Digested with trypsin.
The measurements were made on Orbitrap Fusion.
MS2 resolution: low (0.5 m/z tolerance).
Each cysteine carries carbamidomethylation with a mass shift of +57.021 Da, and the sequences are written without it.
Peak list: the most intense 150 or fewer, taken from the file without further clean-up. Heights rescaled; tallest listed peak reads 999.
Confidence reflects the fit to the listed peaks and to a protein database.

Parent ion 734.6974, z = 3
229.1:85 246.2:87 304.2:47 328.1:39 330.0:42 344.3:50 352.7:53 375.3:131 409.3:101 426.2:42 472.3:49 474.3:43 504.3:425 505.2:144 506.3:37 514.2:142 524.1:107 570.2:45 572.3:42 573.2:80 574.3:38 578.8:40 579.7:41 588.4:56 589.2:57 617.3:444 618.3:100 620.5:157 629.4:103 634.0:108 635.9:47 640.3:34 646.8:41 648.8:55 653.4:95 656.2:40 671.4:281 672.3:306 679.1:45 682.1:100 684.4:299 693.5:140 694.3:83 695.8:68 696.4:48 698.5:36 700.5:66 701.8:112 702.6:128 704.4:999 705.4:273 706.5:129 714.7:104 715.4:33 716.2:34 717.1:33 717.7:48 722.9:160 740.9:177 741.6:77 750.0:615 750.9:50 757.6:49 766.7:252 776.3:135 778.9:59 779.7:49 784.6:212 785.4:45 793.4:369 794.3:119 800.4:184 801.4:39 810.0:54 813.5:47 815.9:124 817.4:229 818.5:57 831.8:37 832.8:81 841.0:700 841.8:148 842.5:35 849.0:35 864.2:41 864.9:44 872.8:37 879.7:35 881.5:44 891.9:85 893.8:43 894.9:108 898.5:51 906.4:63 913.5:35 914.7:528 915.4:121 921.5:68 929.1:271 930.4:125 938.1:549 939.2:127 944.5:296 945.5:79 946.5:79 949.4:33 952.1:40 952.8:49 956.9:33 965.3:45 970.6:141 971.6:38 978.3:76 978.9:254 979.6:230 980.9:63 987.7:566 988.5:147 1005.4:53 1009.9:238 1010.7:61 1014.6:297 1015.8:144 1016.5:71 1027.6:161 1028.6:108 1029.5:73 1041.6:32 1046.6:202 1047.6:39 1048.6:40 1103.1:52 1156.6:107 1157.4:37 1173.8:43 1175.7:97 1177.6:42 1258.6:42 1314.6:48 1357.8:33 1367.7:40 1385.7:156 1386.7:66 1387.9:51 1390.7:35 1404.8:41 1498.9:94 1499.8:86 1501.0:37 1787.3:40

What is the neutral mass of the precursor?
In daltons, 2201.070, from (m/z − 1.00728) × 3.

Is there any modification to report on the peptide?
The answer is no.

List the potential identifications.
{"DIVEDVENLETQISLEEAR": 0.99}

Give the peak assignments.
246.2 [y(2)], 375.3 [y(3)], 504.3 [y(4)], 617.3 [y(5)], 704.4 [y(6)], 352.7 [y(6)++], 817.4 [y(7)], 409.3 [y(7)++], 1046.6 [y(9)], 524.1 [y(9)++], 1175.7 [y(10)], 588.4 [y(10)++], 701.8 [y(12)++], 766.7 [y(13)++], 815.9 [y(14)++], 938.1 [y(16)++], 987.7 [y(17)++], 229.1 [b(2)], 328.1 [b(3)], 572.3 [b(5)], 671.4 [b(6)], 800.4 [b(7)], 1027.6 [b(9)], 514.2 [b(9)++], 1156.6 [b(10)], 578.8 [b(10)++], 629.4 [b(11)++], 1385.7 [b(12)], 693.5 [b(12)++], 1498.9 [b(13)], 750.0 [b(13)++], 793.4 [b(14)++], 914.7 [b(16)++], 1014.6 [b(18)++], 929.1 [y(16)-H2O++], 653.4 [b(6)-H2O], 620.5 [b(11)-H2O++], 684.4 [b(12)-H2O++], 740.9 [b(13)-H2O++], 784.6 [b(14)-H2O++], 841.0 [b(15)-H2O++], 505.2 [y(4) 13C], 618.3 [y(5) 13C], 705.4 [y(6) 13C], 801.4 [b(7) 13C], 818.5 [y(7) 13C], 1028.6 [b(9) 13C], 1047.6 [y(9) 13C], 1157.4 [b(10) 13C], 1386.7 [b(12) 13C], 1499.8 [b(13) 13C]

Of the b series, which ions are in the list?
b2, b3, b5, b6, b7, b9, b10, b11, b12, b13, b14, b16 and b18.

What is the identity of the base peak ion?
Identity of m/z 704.4: y(6) - the last 6 residues (SLEEAR), charge 1+.

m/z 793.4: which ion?
You are looking at b(14)++ at m/z 793.4, which corresponds to the first 14 residues (DIVEDVENLETQIS), charge 2+.

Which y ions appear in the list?
y2, y3, y4, y5, y6, y7, y9, y10, y12, y13, y14, y16 and y17.